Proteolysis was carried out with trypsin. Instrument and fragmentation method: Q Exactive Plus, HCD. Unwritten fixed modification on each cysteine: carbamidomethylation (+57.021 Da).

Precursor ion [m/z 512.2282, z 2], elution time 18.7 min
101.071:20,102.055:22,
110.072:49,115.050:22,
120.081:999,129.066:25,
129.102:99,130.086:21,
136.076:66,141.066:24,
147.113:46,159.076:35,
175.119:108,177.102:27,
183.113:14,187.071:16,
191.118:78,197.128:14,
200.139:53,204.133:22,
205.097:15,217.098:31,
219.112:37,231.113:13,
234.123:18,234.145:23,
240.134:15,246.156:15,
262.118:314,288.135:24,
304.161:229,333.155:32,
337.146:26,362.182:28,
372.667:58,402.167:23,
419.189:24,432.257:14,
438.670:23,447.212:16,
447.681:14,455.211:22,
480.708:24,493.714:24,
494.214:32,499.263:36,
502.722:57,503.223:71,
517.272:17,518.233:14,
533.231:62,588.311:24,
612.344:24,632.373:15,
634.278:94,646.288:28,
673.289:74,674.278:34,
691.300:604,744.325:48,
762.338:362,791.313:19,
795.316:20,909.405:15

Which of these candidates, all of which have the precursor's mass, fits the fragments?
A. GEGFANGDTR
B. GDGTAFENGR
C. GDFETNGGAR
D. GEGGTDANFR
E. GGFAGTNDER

E, GGFAGTNDER. Matching b and y ions: 3 for A, 2 for B, 2 for C, 5 for D and 12 for E.

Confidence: 99%
Fragment ions: 101.071 (internal-AG-CO), 102.055 (E immonium), 115.050 (b2), 120.081 (F immonium), 129.066 (internal-AG), 141.066 (internal-GT-H2O), 159.076 (internal-GT), 175.119 (y1), 177.102 (internal-GF-CO), 191.118 (internal-FA-CO), 205.097 (internal-GF), 219.112 (internal-FA), 234.123 (a3), 262.118 (b3), 304.161 (y2), 333.155 (b4), 337.146 (y6-H2O 2+), 372.667 (y7-H2O 2+), 419.189 (y3), 455.211 (y8 2+), 503.223 (p-H2O 2+), 533.231 (y4), 634.278 (y5), 673.289 (y6-H2O), 674.278 (y6-NH3), 691.300 (y6), 744.325 (y7-H2O), 762.338 (y7), 909.405 (y8)